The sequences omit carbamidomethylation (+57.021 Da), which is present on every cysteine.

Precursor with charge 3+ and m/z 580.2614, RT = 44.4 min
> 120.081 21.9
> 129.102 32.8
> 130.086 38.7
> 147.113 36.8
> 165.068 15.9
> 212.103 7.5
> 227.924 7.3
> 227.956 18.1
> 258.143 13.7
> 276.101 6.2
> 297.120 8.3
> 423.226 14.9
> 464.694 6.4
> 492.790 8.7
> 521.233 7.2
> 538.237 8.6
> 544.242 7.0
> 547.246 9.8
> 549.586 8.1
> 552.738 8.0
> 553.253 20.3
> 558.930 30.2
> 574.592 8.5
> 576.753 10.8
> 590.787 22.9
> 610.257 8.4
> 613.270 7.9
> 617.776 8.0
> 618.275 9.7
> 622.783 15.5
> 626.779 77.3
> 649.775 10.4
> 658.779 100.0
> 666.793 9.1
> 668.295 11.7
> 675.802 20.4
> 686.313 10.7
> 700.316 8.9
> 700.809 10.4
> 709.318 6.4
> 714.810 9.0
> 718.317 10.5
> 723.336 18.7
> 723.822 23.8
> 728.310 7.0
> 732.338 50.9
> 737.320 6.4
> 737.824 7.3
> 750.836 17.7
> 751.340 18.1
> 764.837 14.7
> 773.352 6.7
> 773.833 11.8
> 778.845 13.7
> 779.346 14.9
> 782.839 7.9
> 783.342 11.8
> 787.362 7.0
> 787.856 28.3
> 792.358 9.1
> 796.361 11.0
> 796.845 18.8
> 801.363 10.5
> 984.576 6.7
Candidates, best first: unidentified
Precursor neutral mass: 1737.762 Da

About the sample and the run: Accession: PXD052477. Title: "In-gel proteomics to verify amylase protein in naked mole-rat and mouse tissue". The study's record names Mus musculus and Heterocephalus glaber. Conditions of this sample: extract: in-gel tryptic digest. Protein cleavage by trypsin. Fragment spectra were generated by HCD and measured on Orbitrap Exploris 480.